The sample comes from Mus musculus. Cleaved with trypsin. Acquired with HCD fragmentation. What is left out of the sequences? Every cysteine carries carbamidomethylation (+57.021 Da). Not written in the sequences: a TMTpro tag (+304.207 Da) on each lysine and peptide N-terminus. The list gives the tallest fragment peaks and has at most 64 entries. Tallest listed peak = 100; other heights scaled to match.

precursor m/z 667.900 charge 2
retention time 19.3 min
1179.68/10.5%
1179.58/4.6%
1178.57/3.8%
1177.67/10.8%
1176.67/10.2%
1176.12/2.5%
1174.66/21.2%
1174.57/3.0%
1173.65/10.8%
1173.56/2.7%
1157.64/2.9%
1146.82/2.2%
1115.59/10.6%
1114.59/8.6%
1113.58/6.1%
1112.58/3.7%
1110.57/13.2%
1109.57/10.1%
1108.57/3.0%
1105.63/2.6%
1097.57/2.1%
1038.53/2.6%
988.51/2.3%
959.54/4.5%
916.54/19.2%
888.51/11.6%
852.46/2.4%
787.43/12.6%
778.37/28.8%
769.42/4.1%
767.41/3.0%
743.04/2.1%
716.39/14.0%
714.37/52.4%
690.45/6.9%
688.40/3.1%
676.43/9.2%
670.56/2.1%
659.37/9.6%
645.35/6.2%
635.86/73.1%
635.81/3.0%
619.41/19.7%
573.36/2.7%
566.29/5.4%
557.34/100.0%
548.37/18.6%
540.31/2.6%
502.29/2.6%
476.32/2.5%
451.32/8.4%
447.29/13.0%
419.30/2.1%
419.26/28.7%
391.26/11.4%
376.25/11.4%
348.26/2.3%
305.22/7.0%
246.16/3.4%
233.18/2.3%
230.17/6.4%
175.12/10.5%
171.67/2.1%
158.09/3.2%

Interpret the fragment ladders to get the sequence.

The precursor m/z of 667.900 at charge 2+ translates to a neutral mass of 1333.785 Da.

We read the y series from the C-terminus, starting from water plus a proton (19.018):
y1 451.32: +432.30 = K(+304.21)
y2 548.37: +97.05 = P
y3 619.41: +71.04 = A
y4 676.43: +57.02 = G
y6 888.51: +212.08 = a mass that would fit D + P
y7 959.54: +71.03 = A
Last y ion to whole peptide (MH+): 375.25 = A with the terminal +304.21

The b series goes from the N-terminus, and its starting value is a proton (1.007):
b1 376.25: +375.24 = A with the terminal +304.21
b2 447.29: +71.04 = A
b4 659.37: +212.08 = a mass that would fit D + P
b5 716.39: +57.02 = G
b6 787.43: +71.04 = A
Last b ion to whole peptide (MH+, less water): 529.35 = a mass that would fit K(+304.21) + P

These singly charged ions give only part of the sequence: AA<212.08>GAPK.

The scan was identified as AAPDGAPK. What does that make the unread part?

212.08: PD, 212.080 by calculation
The whole peptide comes to 1333.785 Da, against 1333.785 measured.

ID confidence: 99%
Peak labels:
whole tag 305.22
a1 348.26
b1 376.25
a2 419.30
b2 447.29
y1 451.32
y2 548.37
y3 619.41
b4 659.37
y4 676.43
a5 688.40
b5 716.39
b6-H2O 769.42
b6 787.43
y6 888.51
y7 959.54